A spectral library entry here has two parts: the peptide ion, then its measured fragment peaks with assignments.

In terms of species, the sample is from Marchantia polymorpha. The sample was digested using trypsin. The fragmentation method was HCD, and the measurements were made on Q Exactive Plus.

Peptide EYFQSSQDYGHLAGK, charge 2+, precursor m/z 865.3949
113.016/0.06
120.081/0.77 = imm F
129.102/0.10 = y1-H2O
136.075/0.08 = imm Y
165.102/0.18
170.933/0.06
174.107/0.08
189.471/0.07
198.087/0.08
201.122/0.07
204.134/0.40 = y2
265.118/0.53 = a2
275.102/0.14 = b2-H2O
275.171/0.42 = y3
276.133/0.39 = int FQ
293.112/0.61 = b2
348.182/0.09
363.165/0.11 = int FQS
388.255/0.23 = y4
403.957/0.07
422.169/0.19 = b3-H2O
439.198/0.11 = int YFQ
440.180/0.14 = b3
516.280/0.07
525.315/0.10 = y5
550.224/0.10 = b4-H2O
582.332/0.25 = y6
628.298/0.08
636.797/0.21 = y12-H2O^2+
637.287/0.22 = y12-NH3^2+
681.719/0.07
701.817/0.19
710.333/0.09 = y13-H2O^2+
719.338/0.28 = y13^2+
745.400/0.37 = y7
800.857/0.10
815.371/0.08
847.869/0.08
856.383/0.29 = precursor-H2O^2+
860.419/0.20 = y8
971.444/0.14 = y9-NH3
988.486/0.09 = y9
1063.624/0.07
1075.510/0.44 = y10
1162.542/1.00 = y11
1234.515/0.11
1273.554/0.24
1290.586/0.19 = y12
1342.524/0.10 = b11
1437.641/0.22
1463.034/0.08
1695.400/0.09
1725.665/0.09
Probability correct: 99%

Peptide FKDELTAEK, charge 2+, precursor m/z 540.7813
100.927/0.02
101.071/0.02
102.055/0.03 = imm E
110.065/0.02
110.071/0.15
112.087/0.02
116.071/0.02
118.317/0.02
120.081/0.22 = imm F
126.056/0.01
129.102/1.00 = y1-H2O
130.086/0.06 = y1-NH3
136.075/0.04
141.262/0.02
144.065/0.02
147.112/0.12 = y1
153.798/0.01
161.091/0.02
161.491/0.02
164.096/0.02
169.133/0.05
173.127/0.02
175.119/0.09
189.086/0.04
197.129/0.08
199.180/0.04
210.616/0.02
216.058/0.02
225.097/0.04
227.174/0.02
231.148/0.05
240.133/0.03
245.076/0.02
248.113/0.02
249.096/0.03
249.118/0.03
250.102/0.02
258.144/0.04 = y2-H2O
259.144/0.03 = b2-NH3
266.124/0.15
272.124/0.02
272.669/0.09
276.169/0.08 = b2
296.134/0.03
296.193/0.02
301.059/0.04
317.135/0.09
335.144/0.03
336.147/0.04
344.144/0.02
347.191/0.07 = y3
391.196/0.05 = b3
408.144/0.03
409.148/0.10
421.237/0.02
426.153/0.06
427.157/0.20
428.154/0.05
432.217/0.02
441.196/0.02
448.236/0.10 = y4
449.232/0.08
458.732/0.09
467.248/0.18 = y8^2+
482.751/0.21
502.232/0.02 = b4-H2O
510.268/0.03
512.244/0.16
518.251/0.02
518.757/0.02
531.760/0.03
532.268/0.03 = precursor-NH3^2+
561.325/0.08 = y5
563.190/0.02
629.356/0.02
642.326/0.02
672.335/0.03
690.365/0.10 = y6
787.380/0.03 = y7-H2O
805.392/0.55 = y7
846.424/0.03
856.441/0.03
933.485/0.05 = y8
934.449/0.03 = b8
Probability correct: 99%